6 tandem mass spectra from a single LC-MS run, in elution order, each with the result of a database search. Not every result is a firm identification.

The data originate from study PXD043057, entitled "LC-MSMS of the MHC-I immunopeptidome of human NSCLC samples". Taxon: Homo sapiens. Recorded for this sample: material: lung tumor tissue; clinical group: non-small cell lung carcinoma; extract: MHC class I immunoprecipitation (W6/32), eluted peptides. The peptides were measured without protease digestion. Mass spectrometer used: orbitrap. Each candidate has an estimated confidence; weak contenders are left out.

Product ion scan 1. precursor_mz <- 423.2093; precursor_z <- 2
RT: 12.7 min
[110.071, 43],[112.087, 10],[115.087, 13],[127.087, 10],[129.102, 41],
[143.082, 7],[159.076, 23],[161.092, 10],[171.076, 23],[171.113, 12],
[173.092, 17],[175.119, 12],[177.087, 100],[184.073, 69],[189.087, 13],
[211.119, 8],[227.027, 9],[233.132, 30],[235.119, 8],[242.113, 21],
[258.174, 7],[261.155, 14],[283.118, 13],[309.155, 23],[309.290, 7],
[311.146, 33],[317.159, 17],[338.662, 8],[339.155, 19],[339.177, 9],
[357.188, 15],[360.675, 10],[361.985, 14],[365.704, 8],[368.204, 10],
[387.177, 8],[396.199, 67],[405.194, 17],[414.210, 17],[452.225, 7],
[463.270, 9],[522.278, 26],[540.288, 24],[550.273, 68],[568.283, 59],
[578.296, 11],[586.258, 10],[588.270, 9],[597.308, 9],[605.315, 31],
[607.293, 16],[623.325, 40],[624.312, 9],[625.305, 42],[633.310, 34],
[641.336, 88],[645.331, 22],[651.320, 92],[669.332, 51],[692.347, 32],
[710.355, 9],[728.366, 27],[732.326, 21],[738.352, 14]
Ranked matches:
* EARGPGTSA 90%
Mods: none
Error: +0.2 ppm
Bond coverage: 5 of 8
Peak identities: {"R-NH3 immonium": 112.087, "y2-H2O": 159.076, "a2": 173.092, "y2": 177.087, "b3-H2O": 339.177, "b3": 357.188, "int(RGPG)": 368.204, "b4-H2O": 396.199, "b4": 414.210, "a6": 540.288, "b6-H2O": 550.273, "b6": 568.283, "a7": 641.336, "y7": 645.331, "b7-H2O": 651.320, "b7": 669.332, "b8-H2O": 738.352}

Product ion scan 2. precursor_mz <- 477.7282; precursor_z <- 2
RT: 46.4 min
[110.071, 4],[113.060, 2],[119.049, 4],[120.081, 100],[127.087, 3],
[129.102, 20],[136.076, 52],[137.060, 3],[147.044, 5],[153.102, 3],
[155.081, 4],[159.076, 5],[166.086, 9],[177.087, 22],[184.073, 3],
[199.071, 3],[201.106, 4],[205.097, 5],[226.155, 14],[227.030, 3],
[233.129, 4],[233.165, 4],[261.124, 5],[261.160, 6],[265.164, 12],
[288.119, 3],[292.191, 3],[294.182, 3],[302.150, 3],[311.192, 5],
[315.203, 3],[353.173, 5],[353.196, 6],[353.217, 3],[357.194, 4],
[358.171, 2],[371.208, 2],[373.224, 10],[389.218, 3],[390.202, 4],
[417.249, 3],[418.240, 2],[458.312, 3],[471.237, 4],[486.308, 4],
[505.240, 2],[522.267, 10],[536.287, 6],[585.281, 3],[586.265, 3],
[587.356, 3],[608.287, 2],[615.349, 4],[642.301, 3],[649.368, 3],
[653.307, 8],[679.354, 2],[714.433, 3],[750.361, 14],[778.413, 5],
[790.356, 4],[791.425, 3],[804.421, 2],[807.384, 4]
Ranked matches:
* FGPMKGGNF 95%
Mods: none
Error: -1.1 ppm
Bond coverage: 5 of 8
Peak identities: {"F immonium": 120.081, "y1": 166.086, "b2": 205.097, "b3": 302.150, "int(PMK)": 357.194, "int(PMKGG)": 471.237, "y5-NH3": 505.240, "y5": 522.267, "int(PMKGGN)": 585.281, "y6": 653.307, "y7": 750.361, "y8-NH3": 790.356, "y8": 807.384}

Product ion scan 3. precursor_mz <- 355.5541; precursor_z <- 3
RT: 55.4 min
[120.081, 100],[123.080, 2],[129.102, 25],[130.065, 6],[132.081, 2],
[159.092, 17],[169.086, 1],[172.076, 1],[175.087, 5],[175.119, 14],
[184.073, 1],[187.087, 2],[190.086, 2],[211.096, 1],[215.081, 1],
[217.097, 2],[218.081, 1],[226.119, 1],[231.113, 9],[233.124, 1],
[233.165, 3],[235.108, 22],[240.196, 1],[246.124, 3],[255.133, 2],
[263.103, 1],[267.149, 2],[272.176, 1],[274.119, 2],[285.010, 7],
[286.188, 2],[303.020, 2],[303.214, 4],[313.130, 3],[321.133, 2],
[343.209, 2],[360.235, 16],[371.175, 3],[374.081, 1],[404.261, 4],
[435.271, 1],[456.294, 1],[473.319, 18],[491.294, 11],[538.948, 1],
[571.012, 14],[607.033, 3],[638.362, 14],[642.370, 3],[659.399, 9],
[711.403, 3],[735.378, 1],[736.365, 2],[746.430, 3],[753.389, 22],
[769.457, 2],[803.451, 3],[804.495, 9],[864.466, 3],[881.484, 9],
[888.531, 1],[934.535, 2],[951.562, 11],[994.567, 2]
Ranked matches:
* LFSILSTKR 95%
Mods: none
Error: +1.4 ppm
Bond coverage: 6 of 8
Peak identities: {"F immonium": 120.081, "y1": 175.119, "a2": 233.165, "y2-NH3": 286.188, "y2": 303.214, "y3": 404.261, "y4": 491.294, "y7": 804.495, "y8-NH3": 934.535, "y8": 951.562}

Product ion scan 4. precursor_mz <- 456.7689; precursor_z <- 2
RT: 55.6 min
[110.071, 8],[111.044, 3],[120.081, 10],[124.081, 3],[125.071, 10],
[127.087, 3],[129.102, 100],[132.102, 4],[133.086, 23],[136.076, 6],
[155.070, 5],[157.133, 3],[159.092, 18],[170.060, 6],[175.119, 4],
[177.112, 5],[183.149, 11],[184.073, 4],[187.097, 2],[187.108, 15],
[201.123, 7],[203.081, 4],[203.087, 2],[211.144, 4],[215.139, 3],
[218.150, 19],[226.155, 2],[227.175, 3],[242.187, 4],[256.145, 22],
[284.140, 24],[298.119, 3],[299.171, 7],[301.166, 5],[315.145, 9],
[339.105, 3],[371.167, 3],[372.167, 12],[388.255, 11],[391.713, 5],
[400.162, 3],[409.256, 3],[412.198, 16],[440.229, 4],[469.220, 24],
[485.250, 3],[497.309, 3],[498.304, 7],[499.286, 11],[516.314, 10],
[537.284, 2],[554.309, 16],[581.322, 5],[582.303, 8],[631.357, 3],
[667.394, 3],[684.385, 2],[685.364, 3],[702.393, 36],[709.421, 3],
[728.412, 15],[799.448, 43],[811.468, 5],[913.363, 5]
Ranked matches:
* LPWQGLKA 99%
Mods: none
Error: +0.4 ppm
Bond coverage: 6 of 7
Peak identities: {"W immonium": 159.092, "a2": 183.149, "y2-NH3": 201.123, "b2": 211.144, "y2": 218.150, "int(QGL)": 299.171, "int(WQG)": 372.167, "y4": 388.255, "y7-NH3²⁺": 391.713, "int(PWQ)": 412.198, "int(PWQG)": 469.220, "int(WQGL)": 485.250, "y5-NH3": 499.286, "y5": 516.314, "a5": 554.309, "b5": 582.303, "y6-NH3": 685.364, "y6": 702.393, "y7": 799.448}

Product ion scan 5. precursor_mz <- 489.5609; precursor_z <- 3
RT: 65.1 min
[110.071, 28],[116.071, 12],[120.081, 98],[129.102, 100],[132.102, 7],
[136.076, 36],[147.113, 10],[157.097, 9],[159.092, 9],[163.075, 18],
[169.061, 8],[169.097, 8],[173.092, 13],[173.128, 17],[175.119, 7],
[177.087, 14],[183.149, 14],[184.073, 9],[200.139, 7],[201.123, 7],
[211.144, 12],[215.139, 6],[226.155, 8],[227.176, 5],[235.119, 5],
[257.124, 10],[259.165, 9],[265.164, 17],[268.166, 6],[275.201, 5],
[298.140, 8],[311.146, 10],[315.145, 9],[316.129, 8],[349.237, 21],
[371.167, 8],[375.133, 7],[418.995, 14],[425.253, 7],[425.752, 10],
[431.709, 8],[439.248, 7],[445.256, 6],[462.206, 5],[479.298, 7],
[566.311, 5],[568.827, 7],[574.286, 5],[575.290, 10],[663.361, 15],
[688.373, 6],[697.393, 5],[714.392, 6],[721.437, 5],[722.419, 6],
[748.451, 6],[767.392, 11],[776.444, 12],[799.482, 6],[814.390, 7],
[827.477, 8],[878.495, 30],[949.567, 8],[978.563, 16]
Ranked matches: unassigned

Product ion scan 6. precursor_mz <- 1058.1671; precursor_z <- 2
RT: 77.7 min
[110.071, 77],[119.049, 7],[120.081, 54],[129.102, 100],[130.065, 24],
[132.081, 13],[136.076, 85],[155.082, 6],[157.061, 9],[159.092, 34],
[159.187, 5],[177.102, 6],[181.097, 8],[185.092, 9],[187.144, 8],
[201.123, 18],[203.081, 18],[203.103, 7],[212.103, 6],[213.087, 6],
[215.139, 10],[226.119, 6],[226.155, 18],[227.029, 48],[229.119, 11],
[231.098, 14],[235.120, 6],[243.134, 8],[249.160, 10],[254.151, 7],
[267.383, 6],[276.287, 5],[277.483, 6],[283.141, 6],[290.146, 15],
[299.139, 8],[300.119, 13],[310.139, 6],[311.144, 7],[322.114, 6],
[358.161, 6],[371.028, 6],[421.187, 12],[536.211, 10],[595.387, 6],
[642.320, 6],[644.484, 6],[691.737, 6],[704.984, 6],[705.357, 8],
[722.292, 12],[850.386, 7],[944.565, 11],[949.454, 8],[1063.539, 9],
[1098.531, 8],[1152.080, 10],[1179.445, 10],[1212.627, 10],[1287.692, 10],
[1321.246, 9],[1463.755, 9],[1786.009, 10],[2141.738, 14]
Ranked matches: unassigned